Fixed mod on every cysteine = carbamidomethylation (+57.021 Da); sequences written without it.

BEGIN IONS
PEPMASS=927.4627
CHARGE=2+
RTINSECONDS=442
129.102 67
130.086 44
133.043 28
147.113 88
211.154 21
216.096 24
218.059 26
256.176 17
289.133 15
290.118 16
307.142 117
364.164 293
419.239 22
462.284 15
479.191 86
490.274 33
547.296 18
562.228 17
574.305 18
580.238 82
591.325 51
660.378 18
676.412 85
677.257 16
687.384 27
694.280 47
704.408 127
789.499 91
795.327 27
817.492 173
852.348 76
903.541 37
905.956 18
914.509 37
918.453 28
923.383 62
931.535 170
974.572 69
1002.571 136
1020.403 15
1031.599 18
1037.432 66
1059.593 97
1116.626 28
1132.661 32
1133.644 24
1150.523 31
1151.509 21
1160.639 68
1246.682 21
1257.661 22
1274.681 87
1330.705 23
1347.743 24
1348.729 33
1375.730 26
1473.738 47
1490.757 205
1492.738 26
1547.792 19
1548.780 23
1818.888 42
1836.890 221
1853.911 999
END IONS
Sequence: RVYATILNAGTNTDGCK, probability 0.99
Molecular formula: C77H128N24O27S
Error: +0.4 ppm
Matched intensity: 88%
Backbone bonds with an ion: 15 of 16
Residues the ladder does not order: R1-V2
Peak identities: 129.102 -> y1-H2O, 130.086 -> y1-NH3, 133.043 -> imm. C(cam), 147.113 -> y1, 216.096 -> TN internal, 218.059 -> GC internal, 256.176 -> b2, 289.133 -> y2-H2O, 290.118 -> y2-NH3, 307.142 -> y2, 364.164 -> y3, 419.239 -> b3, 462.284 -> a4, 479.191 -> y4, 490.274 -> b4, 562.228 -> y5-H2O, 580.238 -> y5, 591.325 -> b5, 676.412 -> a6, 677.257 -> y6-NH3, 687.384 -> b6-NH3, 694.280 -> y6, 704.408 -> b6, 789.499 -> a7, 795.327 -> y7, 817.492 -> b7, 852.348 -> y8, 903.541 -> a8, 914.509 -> b8-NH3, 918.453 -> precursor-H2O^2, 923.383 -> y9, 931.535 -> b8, 974.572 -> a9, 1002.571 -> b9, 1020.403 -> y10-NH3, 1031.599 -> a10, 1037.432 -> y10, 1059.593 -> b10, 1150.523 -> y11, 1160.639 -> b11, 1246.682 -> a12, 1257.661 -> b12-NH3, 1274.681 -> b12, 1347.743 -> a13, 1375.730 -> b13, 1473.738 -> b14-NH3, 1490.757 -> b14, 1547.792 -> b15, 1853.911 -> precursor

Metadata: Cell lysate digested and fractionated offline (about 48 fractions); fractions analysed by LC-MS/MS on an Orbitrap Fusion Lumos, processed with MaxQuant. The proteins underwent trypsin digestion. Data acquired on Orbitrap Fusion Lumos.